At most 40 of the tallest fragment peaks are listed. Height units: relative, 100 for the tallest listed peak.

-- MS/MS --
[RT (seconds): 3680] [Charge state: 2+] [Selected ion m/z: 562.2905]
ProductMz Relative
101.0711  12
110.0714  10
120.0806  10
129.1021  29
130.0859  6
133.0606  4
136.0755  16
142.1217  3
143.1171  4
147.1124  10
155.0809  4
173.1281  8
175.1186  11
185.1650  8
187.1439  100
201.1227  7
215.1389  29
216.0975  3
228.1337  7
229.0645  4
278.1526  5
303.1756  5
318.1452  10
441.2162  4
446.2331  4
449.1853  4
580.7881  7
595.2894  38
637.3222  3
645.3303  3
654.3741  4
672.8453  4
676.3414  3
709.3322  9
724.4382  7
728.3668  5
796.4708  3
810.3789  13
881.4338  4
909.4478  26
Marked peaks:
147.1124	y1 +K
278.1526	y2 +M
441.2162	y3 +Y
595.2894	y5 +PG
709.3322	y6 +N
810.3789	y7 +T
909.4478	y8 +V
215.1389	b2 +TI
129.1021	y1-H2O
130.0859	y1-NH3
187.1439	a2
155.0809	PG internal
173.1281	VT-CO internal
201.1227	VT internal
216.0975	TN internal
318.1452	PGY internal
449.1853	PGYM internal
136.0755	imm Y
Candidate: TIVTNPGYMK
Reliability: fairly high
Elemental formula: C50H82N12O15S | Calculated monoisotopic mass: 1122.5743 Da | Share of listed intensity explained: 72% | Bond coverage: 7 of 9 | Protein match: Phosphatidylinositol transfer protein N-terminal domain-containing protein (DPMN_100123, A0A9D4LGS8) | Observed mass: 1122.566 Da | Residues the ladder does not order: T1-I2, P6-G7

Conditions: The sample was obtained from Dreissena rostriformis bugensis. Experimental condition: material: digestive gland. Proteolytic enzyme: trypsin. Measurements were performed with Q Exactive HF-X as the instrument.